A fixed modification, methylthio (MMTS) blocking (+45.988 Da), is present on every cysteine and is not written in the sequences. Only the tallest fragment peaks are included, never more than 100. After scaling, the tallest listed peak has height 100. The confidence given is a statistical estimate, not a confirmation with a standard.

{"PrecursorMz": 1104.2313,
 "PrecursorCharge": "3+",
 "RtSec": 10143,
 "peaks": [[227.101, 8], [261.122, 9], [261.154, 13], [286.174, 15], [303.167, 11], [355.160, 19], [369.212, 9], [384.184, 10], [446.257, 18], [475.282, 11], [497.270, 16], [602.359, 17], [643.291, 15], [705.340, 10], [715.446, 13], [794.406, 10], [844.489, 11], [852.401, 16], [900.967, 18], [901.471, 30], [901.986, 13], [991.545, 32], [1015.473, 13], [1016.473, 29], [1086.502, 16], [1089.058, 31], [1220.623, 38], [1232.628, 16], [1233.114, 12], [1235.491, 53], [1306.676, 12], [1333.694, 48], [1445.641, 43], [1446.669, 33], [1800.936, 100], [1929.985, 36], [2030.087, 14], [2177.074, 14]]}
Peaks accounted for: y4 446.257 | y5 +R 602.359 | y6 +L 715.446 | y7 +E 844.489 | y8 +F 991.545 | y10 +ND 1220.623 | y11 +L 1333.694 | y15 1800.936 | y15++ 900.967 | y16 +E 1929.985 | b3 +LAT 286.174 | b4-H2O 369.212 | b6-H2O 497.270 | internal EP 227.101 | internal PEQ 355.160 | y15++ isotope 901.471
Peptide: LATTGAADFSSLFVEPEQILNDFELRPTTK, good
Elemental formula: C149H232N36O49
Mass error: -1.5 ppm
Intensity explained: 52%
From protein: Protein AFG1 (AFG1, P32317)
Taxon: Saccharomyces cerevisiae
Residues whose order the peaks leave open: L1-T3, T4-V14, P16-I19, N21-D22, P27-K30
Likely co-fragmented peptide: LDEDGLPYIGTYVEEGDPICAYFDDTLNK, charge 3, m/z 1104.49; its peaks: y2 261.154 | y4 475.282 | b6 643.291 | y6 705.340 | y7 852.401 | y9 1086.502 | y10 1235.491 | y12 1445.641

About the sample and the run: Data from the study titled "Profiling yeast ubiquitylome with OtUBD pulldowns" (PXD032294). Species of origin: Saccharomyces cerevisiae. Proteins were digested with trypsin. The instrument in this experiment was Q Exactive.